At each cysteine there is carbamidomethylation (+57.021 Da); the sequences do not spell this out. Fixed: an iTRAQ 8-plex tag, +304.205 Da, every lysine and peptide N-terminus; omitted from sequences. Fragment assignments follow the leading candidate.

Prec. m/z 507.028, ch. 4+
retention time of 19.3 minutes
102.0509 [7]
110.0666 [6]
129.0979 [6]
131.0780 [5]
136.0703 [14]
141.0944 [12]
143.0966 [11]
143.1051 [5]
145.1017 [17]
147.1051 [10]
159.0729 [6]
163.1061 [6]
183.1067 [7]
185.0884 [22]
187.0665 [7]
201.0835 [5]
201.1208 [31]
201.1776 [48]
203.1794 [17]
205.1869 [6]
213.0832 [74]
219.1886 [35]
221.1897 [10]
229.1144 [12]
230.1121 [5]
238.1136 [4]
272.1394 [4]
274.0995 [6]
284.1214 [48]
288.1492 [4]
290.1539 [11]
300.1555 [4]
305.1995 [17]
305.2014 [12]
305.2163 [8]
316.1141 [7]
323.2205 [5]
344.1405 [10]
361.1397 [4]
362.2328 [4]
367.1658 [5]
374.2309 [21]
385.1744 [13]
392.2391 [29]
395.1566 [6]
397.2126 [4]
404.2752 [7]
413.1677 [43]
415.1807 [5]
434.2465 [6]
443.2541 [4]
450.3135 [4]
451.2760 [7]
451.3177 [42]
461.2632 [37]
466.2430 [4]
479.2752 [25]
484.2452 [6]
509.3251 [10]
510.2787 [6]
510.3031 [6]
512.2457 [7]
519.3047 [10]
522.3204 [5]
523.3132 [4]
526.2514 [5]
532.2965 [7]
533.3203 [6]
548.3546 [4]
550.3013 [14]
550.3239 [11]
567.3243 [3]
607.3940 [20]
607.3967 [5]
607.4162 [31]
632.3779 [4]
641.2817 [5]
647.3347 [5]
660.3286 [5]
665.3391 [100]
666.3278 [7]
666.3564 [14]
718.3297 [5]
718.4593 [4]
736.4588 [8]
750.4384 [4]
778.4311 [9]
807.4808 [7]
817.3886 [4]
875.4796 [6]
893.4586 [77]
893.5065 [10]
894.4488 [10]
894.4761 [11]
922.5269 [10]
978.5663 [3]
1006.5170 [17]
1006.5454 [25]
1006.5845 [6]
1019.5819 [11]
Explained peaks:
451.3177 → y1
607.4162 → y3
736.4588 → y4
807.4808 → y5
922.5269 → y6
1019.5819 → y7
510.2787 → y7^2
392.2391 → b1
479.2752 → b2
550.3239 → b3
665.3391 → b4
778.4311 → b5
893.4586 → b6
1006.5454 → b7
718.4593 → y4-H2O
461.2632 → b2-H2O
532.2965 → b3-H2O
647.3347 → b4-H2O
451.2760 → a2
522.3204 → a3
750.4384 → a5
300.1555 → int ADI
316.1141 → int DAE
397.2126 → int LPDA
413.1677 → int PDAE
305.2163 → tag ion
Call: SSADIDLPDAEVGK - very strong
Modified residues: only the fixed ones; Molecular formula: C73[13C]14H145N21[15N]2O31; Matched intensity: 40%; Backbone bonds with an ion: 12 of 13; Residues whose order the peaks leave open: V12-G13

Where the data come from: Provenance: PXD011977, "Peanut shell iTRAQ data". The analysed material came from Arachis hypogaea. Sample details: run type: fraction series; material: shell; extract: high-pH reversed-phase peptide fraction; itraq channels: mixed treatment conditions. The digestion used trypsin. Source instrument: TripleTOF 5600.